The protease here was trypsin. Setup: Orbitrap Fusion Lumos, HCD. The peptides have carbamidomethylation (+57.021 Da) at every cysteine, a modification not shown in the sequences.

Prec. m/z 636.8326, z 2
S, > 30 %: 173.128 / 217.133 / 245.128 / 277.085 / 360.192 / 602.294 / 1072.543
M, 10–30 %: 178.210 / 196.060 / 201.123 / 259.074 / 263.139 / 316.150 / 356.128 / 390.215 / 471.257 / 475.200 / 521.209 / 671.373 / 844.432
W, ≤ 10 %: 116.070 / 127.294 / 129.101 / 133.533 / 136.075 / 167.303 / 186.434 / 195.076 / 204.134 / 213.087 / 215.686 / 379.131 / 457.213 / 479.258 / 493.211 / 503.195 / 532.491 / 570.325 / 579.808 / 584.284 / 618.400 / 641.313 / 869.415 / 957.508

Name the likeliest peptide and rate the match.
TVDLK(gg)PDWGK
Confidence in the match: 99%
Other contenders: -

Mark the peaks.
129.101: y1-18, 173.128: a2, 201.123: b2, 204.134: y2, 213.087: internal PD, 316.150: b3, 390.215: y3, 471.257: internal DLK(gg), 479.258: y7^2, 570.325: internal VDLK(gg), 584.284: y5-18, 602.294: y5, 671.373: b5, 844.432: y6, 957.508: y7, 1072.543: y8

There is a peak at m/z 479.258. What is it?
That peak, m/z 479.258, is y7^2: the last 7 residues (LKPDWGK), charge 2+.

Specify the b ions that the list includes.
b2, b3 and b5.

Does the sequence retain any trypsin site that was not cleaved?
It has none.